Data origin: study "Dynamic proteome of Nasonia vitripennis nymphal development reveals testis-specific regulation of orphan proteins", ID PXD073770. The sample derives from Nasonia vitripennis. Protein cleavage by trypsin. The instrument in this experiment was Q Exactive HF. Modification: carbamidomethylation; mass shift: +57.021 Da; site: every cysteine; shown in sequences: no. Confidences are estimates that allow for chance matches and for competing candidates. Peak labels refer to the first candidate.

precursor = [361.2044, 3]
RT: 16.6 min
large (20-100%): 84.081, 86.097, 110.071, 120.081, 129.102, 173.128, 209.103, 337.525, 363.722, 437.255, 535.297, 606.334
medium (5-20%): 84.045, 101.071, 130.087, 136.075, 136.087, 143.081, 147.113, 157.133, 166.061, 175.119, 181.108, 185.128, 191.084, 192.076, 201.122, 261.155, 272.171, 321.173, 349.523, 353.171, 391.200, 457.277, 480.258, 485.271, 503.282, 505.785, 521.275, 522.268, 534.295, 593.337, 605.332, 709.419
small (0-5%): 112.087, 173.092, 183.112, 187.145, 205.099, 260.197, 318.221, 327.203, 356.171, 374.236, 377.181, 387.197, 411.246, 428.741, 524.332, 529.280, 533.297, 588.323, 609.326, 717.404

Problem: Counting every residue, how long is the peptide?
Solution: It contains 9 residues.

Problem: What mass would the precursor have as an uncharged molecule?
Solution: Neutral mass = 3 × (m/z − 1.00728) = 1080.591 Da.

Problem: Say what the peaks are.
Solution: immonium Q-NH3 at 84.045, immonium L/I at 86.097, immonium Q at 101.071, immonium H at 110.071, immonium R-NH3 at 112.087, immonium F at 120.081, y1+ at 175.119, a2+ at 181.108, internal FG at 205.099, b2+ at 209.103, y2+ at 272.171, y8+++ at 337.525, b3+ at 356.171, y6++ at 363.722, y3-NH3+ at 411.246, y7-NH3++ at 428.741, y7++ at 437.255, y8++ at 505.785, y4-NH3+ at 524.332

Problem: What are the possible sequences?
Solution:
* AHFGQIRPR, 99%